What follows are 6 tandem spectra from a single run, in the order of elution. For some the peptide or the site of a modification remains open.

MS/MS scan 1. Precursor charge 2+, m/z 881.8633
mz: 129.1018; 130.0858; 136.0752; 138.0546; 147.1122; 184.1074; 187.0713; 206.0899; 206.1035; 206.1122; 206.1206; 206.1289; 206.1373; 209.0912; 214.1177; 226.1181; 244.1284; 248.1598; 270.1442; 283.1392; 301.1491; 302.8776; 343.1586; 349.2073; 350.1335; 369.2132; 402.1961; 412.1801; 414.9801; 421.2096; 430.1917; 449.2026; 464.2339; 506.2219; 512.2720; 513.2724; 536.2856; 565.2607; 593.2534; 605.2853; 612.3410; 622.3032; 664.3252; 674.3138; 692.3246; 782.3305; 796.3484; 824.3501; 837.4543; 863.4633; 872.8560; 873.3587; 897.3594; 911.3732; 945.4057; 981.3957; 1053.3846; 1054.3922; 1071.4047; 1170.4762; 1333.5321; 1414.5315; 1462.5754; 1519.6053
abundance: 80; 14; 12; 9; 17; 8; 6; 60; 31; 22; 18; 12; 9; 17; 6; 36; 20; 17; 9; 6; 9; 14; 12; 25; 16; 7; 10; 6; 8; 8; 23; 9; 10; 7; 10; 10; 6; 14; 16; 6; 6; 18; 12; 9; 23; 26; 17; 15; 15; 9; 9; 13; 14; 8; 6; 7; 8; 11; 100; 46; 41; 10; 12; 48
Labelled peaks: y1 +K at 147.1122; y2 +T at 248.1598; y3 +T at 349.2073; y4 +D at 464.2339; y6 +GT at 622.3032; y7 +C(+57.02) at 782.3305; y8 +D at 897.3594; y9 +C(+71.04) at 1071.4047; y10 +V at 1170.4762; y11 +Y at 1333.5321; y12 +E at 1462.5754; y13 +G at 1519.6053; y14++ +K at 824.3501; b2 +DK at 244.1284; b3 +G at 301.1491; b4 +E at 430.1917; b5 +Y at 593.2534; b6 +V at 692.3246; b8 +C(+71.04)D at 981.3957; b12 at 1414.5315; y1-H2O at 129.1018; y1-NH3 at 130.0858; y9-H2O at 1053.3846; b2-H2O at 226.1181; b3-H2O at 283.1392; b4-H2O at 412.1801; b6-H2O at 674.3138; a4 at 402.1961; a5 at 565.2607; a6 at 664.3252; prec-H2O++ at 872.8560; prec-NH3++ at 873.3587; int. GE at 187.0713; int. GEY at 350.1335; int. GEYV at 449.2026; Y immonium at 136.0752
Rank 1: DKGEYVC(+71.04)DC(+57.02)GTDTTK (fairly confident, 90%)

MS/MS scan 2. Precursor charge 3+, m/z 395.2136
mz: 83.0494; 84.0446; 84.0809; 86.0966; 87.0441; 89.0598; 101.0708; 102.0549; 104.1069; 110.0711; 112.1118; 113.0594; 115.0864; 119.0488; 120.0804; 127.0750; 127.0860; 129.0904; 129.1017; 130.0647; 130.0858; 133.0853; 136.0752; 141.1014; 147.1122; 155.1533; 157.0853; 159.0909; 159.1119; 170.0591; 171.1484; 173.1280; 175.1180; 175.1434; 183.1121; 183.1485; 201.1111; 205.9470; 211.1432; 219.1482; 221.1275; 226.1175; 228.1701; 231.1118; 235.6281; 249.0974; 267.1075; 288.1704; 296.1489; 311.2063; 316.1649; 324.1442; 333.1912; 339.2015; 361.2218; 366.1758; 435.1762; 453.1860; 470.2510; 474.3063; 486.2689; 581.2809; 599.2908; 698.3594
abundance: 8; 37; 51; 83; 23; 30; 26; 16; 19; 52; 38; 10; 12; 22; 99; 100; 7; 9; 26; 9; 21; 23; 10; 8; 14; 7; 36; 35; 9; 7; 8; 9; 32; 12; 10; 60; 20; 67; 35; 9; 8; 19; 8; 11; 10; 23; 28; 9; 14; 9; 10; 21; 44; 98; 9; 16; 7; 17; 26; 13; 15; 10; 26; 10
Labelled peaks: y1 +K at 147.1122; y2 +W at 333.1912; y3 +H at 470.2510; y3++ at 235.6281; y4 +E at 599.2908; y5 +V at 698.3594; b2 +(+26.02)-LA at 211.1432; b3 +Q at 339.2015; b4 +F at 486.2689; y1-H2O at 129.1017; y1-NH3 at 130.0858; y2-NH3 at 316.1649; y4-H2O at 581.2809; a1 at 112.1118; a2 at 183.1485; a3 at 311.2063; int. EH-H2O at 249.0974; int. EH at 267.1075; int. HW-CO at 296.1489; int. HW at 324.1442; int. VEH at 366.1758; int. EHW-H2O at 435.1762; int. EHW at 453.1860; E-H2O immonium at 84.0446; K-NH3 immonium at 84.0809; L/I immonium at 86.0966; Q immonium at 101.0708; E immonium at 102.0549; H immonium at 110.0711; F immonium at 120.0804; W immonium at 159.0909
Rank 1: (+26.02)-LAQFVEHWK (fairly confident, 90%)

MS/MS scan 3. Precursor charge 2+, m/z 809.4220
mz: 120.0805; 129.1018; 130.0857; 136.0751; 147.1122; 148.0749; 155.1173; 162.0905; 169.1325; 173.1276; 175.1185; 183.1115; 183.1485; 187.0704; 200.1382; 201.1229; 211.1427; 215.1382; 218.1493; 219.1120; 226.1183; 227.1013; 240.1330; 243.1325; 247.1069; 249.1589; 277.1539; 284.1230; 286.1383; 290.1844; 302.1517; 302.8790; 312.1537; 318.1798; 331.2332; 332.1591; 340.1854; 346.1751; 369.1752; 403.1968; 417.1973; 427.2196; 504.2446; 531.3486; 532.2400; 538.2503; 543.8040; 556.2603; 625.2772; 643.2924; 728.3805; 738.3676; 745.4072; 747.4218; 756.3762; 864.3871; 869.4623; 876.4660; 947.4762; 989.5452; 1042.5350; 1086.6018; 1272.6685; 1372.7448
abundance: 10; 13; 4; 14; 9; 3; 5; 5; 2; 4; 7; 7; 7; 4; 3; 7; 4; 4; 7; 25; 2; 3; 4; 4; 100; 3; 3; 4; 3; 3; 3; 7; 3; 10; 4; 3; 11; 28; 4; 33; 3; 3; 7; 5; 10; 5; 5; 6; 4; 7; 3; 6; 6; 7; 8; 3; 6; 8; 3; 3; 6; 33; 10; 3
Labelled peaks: y1 +K at 147.1122; y2 +A at 218.1493; y3 +I at 331.2332; y5 +SL at 531.3486; y7 +SE at 747.4218; y8 +E at 876.4660; y9 +L at 989.5452; y10 +P at 1086.6018; y10++ at 543.8040; y12 +GE at 1272.6685; b2 +(+26.02)-YG at 247.1069; b3 +V at 346.1751; b4 +G at 403.1968; b5 +E at 532.2400; y1-H2O at 129.1018; y1-NH3 at 130.0857; y2-H2O at 200.1382; y2-NH3 at 201.1229; a1 at 162.0905; a2 at 219.1120; a3 at 318.1798; a5 at 504.2446; int. PL-CO at 183.1485; int. GE at 187.0704; int. PL at 211.1427; int. LE-CO at 215.1382; int. EP at 227.1013; int. LE at 243.1325; int. GEP at 284.1230; int. VGE at 286.1383; int. EPL at 340.1854; int. SESL at 417.1973; int. PLES at 427.2196; int. PLESE at 556.2603; int. PLESES at 643.2924; Y immonium at 136.0751
Rank 1: (+26.02)-YGVGEPLESESLIAK (fairly confident, 90%)

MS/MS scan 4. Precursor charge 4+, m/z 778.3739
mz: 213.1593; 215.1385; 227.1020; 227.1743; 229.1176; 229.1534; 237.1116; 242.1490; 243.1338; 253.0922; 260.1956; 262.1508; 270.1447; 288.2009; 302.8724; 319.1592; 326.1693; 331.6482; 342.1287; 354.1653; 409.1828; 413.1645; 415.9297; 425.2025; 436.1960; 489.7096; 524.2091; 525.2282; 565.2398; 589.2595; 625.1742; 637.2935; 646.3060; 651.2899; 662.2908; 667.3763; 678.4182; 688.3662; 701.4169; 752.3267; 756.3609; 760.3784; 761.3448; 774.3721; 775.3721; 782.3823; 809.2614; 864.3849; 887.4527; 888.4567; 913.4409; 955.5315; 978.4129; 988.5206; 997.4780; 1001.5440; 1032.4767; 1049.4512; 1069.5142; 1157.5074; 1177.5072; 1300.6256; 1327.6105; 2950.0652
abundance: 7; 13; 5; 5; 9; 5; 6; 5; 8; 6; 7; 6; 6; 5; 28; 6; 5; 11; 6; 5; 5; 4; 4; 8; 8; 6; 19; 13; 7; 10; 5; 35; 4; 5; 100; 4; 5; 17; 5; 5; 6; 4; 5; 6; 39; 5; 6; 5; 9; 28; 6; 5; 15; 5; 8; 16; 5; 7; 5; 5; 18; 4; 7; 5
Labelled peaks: y3 +C(+57.02)TR at 436.1960; y4 +E at 565.2398; y5 +P at 662.2908; y5++ at 331.6482; y6 +I at 775.3721; y7 +I at 888.4567; y8 +I at 1001.5440; b4 at 409.1828; b5 +D at 524.2091; b6 +I at 637.2935; b9 +PED at 978.4129; b9++ at 489.7096; b10 +A at 1049.4512; b10++ at 525.2282; b11 +Q at 1177.5072; b11++ at 589.2595; b14-NH3++ at 752.3267; int. VI at 213.1593; int. LE-CO at 215.1385; int. PE at 227.1020; int. II at 227.1743; int. DI at 229.1176; int. QL at 242.1490; int. LE at 243.1338; int. HD at 253.0922; int. DIP at 326.1693; int. PED at 342.1287; int. PEDA at 413.1645
Rank 1: DGVHDIPEDAQLETAENSSVIIIPEC(+57.02)TR at M+2 (leaning, 80%); or DGVHDIPEDAQLETAEN(+0.98)SSVIIIPEC(+57.02)TR at M+1 (doubtful, 10%)
Either deamidation, or the instrument picked a heavier isotope.

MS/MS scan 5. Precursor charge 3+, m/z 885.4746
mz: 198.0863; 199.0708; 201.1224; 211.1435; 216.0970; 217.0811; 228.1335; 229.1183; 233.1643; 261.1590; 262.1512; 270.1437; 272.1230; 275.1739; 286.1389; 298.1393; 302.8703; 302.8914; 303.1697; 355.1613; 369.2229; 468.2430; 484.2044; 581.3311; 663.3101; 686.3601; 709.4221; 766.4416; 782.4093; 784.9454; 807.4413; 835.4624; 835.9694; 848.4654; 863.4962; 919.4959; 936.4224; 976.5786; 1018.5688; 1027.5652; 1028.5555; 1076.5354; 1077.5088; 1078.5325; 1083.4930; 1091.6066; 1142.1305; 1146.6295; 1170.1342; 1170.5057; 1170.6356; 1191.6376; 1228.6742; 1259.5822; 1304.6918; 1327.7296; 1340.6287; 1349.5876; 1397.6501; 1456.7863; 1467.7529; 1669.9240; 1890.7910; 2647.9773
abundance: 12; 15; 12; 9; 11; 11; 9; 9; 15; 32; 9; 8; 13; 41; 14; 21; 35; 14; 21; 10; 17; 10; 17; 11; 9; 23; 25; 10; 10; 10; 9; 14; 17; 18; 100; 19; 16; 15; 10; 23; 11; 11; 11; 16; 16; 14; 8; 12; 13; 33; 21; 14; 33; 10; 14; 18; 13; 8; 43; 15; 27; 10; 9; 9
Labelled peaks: y7 at 709.4221; y8 +G at 766.4416; y9 +P at 863.4962; y10 +I at 976.5786; y11 +D at 1091.6066; y12 +H at 1228.6742; y13 +V at 1327.7296; y15++ +IQ at 784.9454; y16 +T at 1669.9240; y16++ at 835.4624; y20++ at 1027.5652; y23++ +GEV at 1170.1342; b2 +NT at 216.0970; y20-H2O++ at 1018.5688; b2-H2O at 198.0863; b2-NH3 at 199.0708; b3-NH3 at 298.1393; b4-NH3 at 355.1613; b5-NH3 at 484.2044; int. VGD at 272.1230; int. VGE at 286.1389; y16++ isotope at 835.9694; y23++ isotope at 1170.6356
Rank 1: NTVGEVGDVITIQVHDIPGPPTGPIK at M+1 (leaning, 70%); or N(+0.98)TVGEVGDVITIQVHDIPGPPTGPIK (doubtful, 15%)

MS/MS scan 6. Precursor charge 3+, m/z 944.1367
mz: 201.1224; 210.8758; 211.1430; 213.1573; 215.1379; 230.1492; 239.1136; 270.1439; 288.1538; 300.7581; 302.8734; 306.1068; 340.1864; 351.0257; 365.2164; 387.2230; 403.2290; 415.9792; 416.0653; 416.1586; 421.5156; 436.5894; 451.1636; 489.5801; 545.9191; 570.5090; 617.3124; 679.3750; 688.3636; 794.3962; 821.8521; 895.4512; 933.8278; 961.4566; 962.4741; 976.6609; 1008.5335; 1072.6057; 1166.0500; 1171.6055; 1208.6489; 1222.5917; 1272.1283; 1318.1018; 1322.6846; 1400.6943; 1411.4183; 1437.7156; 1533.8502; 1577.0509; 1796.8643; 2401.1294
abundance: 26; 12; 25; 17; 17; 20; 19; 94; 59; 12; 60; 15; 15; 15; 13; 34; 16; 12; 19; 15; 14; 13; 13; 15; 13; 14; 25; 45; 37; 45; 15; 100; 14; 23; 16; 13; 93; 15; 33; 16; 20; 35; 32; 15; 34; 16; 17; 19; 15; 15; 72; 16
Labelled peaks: y3 +VER at 403.2290; y5 +YL at 679.3750; y5++ at 340.1864; y6 +D at 794.3962; y7 +T at 895.4512; y8 +I at 1008.5335; y10 +SI at 1208.6489; y12 +GG at 1322.6846; y13 +D at 1437.7156; y16 +PDF at 1796.8643; y20++ at 1166.0500; y21++ +L at 1222.5917; y22++ +V at 1272.1283; b3 +TSV at 288.1538; b4 +V at 387.2230; b3-H2O at 270.1439; int. LS at 201.1224; int. VL at 213.1573; int. IT at 215.1379; int. TK at 230.1492; int. SW(+31.99) at 306.1068
Rank 1: TSVVLSW(+31.99)TKPDFDGGSIITDYLVER (fairly confident, 85%)

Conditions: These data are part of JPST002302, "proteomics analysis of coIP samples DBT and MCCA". The sample was sourced from Mus musculus. Co-immunoprecipitation proteomics from mouse hearts to examine interaction partners of BCKDH complex component DBT and of MCCA in wild type versus mitolnc-deficient mice. Specific antibody pull-downs are compared with IgG control pull-downs, with three biological replicates per group, each analysed as several runs. Sample details: genotype: wild type; treatment: anti-MCCA antibody pull-down. Cleaved with trypsin. Instrument: Q Exactive, HCD.